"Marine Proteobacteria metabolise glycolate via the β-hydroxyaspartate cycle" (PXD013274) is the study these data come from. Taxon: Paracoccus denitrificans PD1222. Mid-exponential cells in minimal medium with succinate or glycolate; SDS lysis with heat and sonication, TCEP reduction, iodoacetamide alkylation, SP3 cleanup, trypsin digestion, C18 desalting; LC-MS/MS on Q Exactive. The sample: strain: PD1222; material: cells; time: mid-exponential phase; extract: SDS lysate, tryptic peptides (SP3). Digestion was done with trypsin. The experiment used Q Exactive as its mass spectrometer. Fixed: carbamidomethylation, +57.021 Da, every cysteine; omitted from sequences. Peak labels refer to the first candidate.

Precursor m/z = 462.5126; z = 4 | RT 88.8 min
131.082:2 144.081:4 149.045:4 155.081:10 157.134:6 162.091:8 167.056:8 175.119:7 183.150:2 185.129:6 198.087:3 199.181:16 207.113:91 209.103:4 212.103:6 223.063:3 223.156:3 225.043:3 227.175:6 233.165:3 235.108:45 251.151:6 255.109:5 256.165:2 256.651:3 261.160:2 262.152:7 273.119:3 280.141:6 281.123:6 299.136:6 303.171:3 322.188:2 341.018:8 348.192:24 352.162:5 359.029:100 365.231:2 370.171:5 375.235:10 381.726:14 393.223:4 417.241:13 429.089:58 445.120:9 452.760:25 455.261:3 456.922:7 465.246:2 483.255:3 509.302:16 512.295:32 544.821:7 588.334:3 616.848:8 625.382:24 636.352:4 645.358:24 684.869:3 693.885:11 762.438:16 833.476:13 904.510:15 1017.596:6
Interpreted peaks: 155.081: PG internal | 157.134: AL-CO internal | 175.119: y1 | 185.129: AL internal | 199.181: IL-CO internal | 207.113: a2 | 209.103: AH internal | 212.103: PGG internal | 223.156: HL-CO internal | 227.175: IL internal | 233.165: FI-CO internal | 235.108: b2 | 251.151: HL internal | 256.165: ALA internal | 256.651: y4++ | 261.160: FI internal | 262.152: y2 | 273.119: GGSA internal | 280.141: AAH internal | 299.136: PGGS internal | 322.188: AHL internal | 348.192: b3 | 370.171: PGGSA internal | 375.235: y3 | 381.726: y6++ | 393.223: LAAH internal | 417.241: y7++ | 452.760: y8++ | 483.255: PGGSAL internal | 509.302: y9++ | 512.295: y4 | 544.821: y10++ | 588.334: y11++ | 616.848: y12++ | 625.382: y5 | 636.352: y13-H2O++ | 645.358: y13++ | 693.885: y14++ | 762.438: y6 | 833.476: y7 | 904.510: y8 | 1017.596: y9
Proposed peptide: SFILPGGSALAAHLHLSR 0.99
Mods: none
Molecular formula: C84H135N25O22
Monoisotopic mass: 1846.0214 Da
Matched intensity: 67%
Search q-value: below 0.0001
Residues whose order the peaks leave open: S1-F2